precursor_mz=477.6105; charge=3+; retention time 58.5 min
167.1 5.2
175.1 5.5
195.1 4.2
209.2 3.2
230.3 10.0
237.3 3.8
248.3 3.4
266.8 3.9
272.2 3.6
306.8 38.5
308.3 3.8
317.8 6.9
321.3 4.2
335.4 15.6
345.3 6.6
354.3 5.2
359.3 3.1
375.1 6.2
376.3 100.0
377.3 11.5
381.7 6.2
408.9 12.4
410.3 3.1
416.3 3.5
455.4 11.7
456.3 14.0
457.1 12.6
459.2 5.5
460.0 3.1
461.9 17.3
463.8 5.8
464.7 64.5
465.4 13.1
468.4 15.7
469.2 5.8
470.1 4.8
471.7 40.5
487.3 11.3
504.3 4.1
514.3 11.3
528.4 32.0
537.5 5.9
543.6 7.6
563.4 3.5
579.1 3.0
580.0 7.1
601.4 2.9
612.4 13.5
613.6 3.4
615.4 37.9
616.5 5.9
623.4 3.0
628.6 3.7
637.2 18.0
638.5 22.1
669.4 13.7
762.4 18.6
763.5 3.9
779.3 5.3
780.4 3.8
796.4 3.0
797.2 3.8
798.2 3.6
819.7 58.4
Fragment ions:
376.3: y1
471.7: parent-18^3+
306.8: y3^2+
615.4: b4
528.4: b8^2+
762.4: b5
335.4: y4^2+
669.4: y4
612.4: y3
408.9: y5^2+
377.3: y1 isotope
487.3: b3
345.3: b1
381.7: b5^2+
616.5: b4 isotope
459.2: a3
763.5: b5 isotope
416.3: b2
Rank 1: (tmt)-DAAQFGHVK(tmt) (99%)
Share of listed intensity explained: 47%; Backbone bonds with an ion: 7 of 8; Precursor neutral mass: 1429.810 Da; Order not shown by the fragments: H7-V8

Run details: The biological source of the sample is Paratrimastix pyriformis. Conditions of this sample: material: cells; tmt channels: differential centrifugation subcellular fractions (LOPIT). Protein cleavage by trypsin. MS instrument: Orbitrap Fusion | fragmentation: CID. Fragment m/z values are accurate only to about 0.5.